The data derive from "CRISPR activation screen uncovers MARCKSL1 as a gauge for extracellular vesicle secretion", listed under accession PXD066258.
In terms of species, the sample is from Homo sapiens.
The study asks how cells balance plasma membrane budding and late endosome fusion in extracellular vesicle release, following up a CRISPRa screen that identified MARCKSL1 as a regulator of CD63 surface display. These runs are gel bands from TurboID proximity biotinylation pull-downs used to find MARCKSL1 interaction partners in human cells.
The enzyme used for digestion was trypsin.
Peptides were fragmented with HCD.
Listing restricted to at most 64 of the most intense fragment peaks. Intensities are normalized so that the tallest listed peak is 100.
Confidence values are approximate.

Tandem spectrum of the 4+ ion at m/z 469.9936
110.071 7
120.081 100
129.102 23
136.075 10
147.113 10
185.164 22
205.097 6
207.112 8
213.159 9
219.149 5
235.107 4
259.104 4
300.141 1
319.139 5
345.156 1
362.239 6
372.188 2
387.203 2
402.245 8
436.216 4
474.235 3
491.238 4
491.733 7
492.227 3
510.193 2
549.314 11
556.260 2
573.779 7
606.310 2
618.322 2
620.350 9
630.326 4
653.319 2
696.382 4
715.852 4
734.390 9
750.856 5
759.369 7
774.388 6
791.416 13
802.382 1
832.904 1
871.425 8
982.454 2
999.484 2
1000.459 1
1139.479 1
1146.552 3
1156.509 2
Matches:
- IVFSGNLFQHQEDSKK [0.99]
Modifications: none | Calculated mass: 1875.9479 Da | Backbone bonds with an ion: 10 of 15 | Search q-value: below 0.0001 | From protein: Protein Niban 2 (NIBAN2, Q96TA1) | Species: Homo sapiens | Measured neutral mass: 1875.945 Da | Order not fixed by the main ion series: I1-V2, G5-N6, H10-Q11, E12-D13, S14-K15
Assignments:
120.08 imm. F
129.10 y(1)-H2O+
185.16 a(2)+
147.11 y(1)+
213.16 b(2)+
871.43 y(7)+
207.11 internal FS-CO
573.78 y(9)++
759.37 y(13)++
110.07 imm. H
491.73 y(8)-NH3++
362.24 y(3)+
750.86 y(13)-NH3++
436.22 y(7)++
715.85 y(12)++
259.10 internal SGN
630.33 y(10)++
235.11 internal FS
491.24 y(8)-H2O++
1146.55 y(9)+
999.48 y(8)+
982.45 y(8)-NH3+
618.32 b(6)+
606.31 y(5)+
510.19 internal HQED
372.19 internal SGNL
832.90 y(14)++